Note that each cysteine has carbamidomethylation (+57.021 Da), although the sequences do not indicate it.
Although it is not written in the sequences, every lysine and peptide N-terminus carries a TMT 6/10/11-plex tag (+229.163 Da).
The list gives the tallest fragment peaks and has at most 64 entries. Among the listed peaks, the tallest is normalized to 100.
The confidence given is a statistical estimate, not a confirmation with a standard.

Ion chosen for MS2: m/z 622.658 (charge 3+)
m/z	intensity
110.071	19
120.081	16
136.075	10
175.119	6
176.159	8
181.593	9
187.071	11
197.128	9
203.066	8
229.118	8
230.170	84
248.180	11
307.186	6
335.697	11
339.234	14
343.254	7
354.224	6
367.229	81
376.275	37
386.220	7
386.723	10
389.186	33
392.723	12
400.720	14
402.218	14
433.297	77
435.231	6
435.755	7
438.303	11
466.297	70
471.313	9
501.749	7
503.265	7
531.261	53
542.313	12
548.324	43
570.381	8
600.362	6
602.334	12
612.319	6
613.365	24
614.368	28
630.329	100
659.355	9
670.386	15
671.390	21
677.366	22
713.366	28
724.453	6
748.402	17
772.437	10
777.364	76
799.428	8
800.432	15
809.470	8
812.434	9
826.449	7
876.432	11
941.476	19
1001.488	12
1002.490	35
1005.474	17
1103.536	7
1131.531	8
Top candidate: GDEVM(+15.99)VELAEN(+0.98)GK
Conf.: 99%
Modified residues: oxidation on M5 and deamidation on N11; Calculated monoisotopic mass: 1864.9494 Da; Intensity explained: 49%; Bonds covered: 11 of 12; Measured neutral mass: 1864.952 Da
Labelled peaks:
110.071	19	unassigned
120.081	16	unassigned
136.075	10	unassigned
175.119	6	unassigned
176.159	8	unassigned
181.593	9	unassigned
187.071	11	unassigned
197.128	9	unassigned
203.066	8	unassigned
229.118	8	unassigned
230.170	84	cleaved tag
248.180	11	unassigned
307.186	6	unassigned
335.697	11	unassigned
339.234	14	unassigned
343.254	7	unassigned
354.224	6	unassigned
367.229	81	unassigned
376.275	37	y1
386.220	7	unassigned
386.723	10	unassigned
389.186	33	unassigned
392.723	12	unassigned
400.720	14	unassigned
402.218	14	b2
433.297	77	y2
435.231	6	unassigned
435.755	7	unassigned
438.303	11	unassigned
466.297	70	unassigned
471.313	9	unassigned
501.749	7	unassigned
503.265	7	a3
531.261	53	b3
542.313	12	unassigned
548.324	43	y3
570.381	8	unassigned
600.362	6	unassigned
602.334	12	a4
612.319	6	b4-18
613.365	24	unassigned
614.368	28	unassigned
630.329	100	b4
659.355	9	y4-18
670.386	15	unassigned
671.390	21	unassigned
677.366	22	y4
713.366	28	b5-64
724.453	6	unassigned
748.402	17	y5
772.437	10	unassigned
777.364	76	b5
799.428	8	unassigned
800.432	15	unassigned
809.470	8	unassigned
812.434	9	b6-64
826.449	7	unassigned
876.432	11	b6
941.476	19	b7-64
1001.488	12	unassigned
1002.490	35	unassigned
1005.474	17	b7
1103.536	7	unassigned
1131.531	8	unassigned

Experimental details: Taxon: Sus scrofa domesticus. The sample: material: lung tissue; tmt mix: control and hydrogen sulfide inhalation lung samples; fraction: fraction 4. The protease here was trypsin. Mass spectrometer Orbitrap Fusion Lumos, fragmentation HCD.